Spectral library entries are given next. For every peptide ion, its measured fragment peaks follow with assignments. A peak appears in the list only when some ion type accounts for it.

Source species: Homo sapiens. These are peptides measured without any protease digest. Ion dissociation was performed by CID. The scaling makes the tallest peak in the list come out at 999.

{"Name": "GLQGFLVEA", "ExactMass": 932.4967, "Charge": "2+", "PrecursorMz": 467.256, "ms2": [[201.087,157,"y2-H2O"],[219.098,99,"y2"],[229.118,42,"internal VE"],[299.171,65,"b3"],[318.166,223,"y3"],[342.202,21,"internal LVE"],[356.193,28,"b4"],[413.240,22,"y4-H2O"],[431.250,980,"y4"],[475.268,17,"a5"],[486.234,72,"b5-NH3"],[503.261,999,"b5"],[578.317,26,"y5"],[599.317,19,"b6-NH3"],[616.346,263,"b6"],[635.341,149,"y6"],[697.402,15,"b7-H2O"],[698.387,20,"b7-NH3"],[715.414,304,"b7"],[844.457,159,"b8"]]}
Match probability: 98%

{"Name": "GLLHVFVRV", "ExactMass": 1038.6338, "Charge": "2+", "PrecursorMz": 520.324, "ms2": [[378.730,805,"y6 2+"],[393.261,156,"a4"],[421.256,646,"b4"],[435.272,332,"y7 2+"],[461.785,367,"b8 2+"],[619.393,999,"y5"],[756.453,511,"y6"]]}
Match probability: 99%

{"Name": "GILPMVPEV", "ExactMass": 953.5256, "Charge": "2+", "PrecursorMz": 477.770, "ms2": [[143.118,19,"a2"],[171.113,21,"b2"],[227.103,44,"internal PE"],[284.197,146,"b3"],[344.182,845,"y3"],[443.251,47,"y4"],[512.290,38,"b5"],[611.359,999,"b6"],[671.344,461,"y6"],[784.428,32,"y7"],[837.452,53,"b8"]]}
Match probability: 99%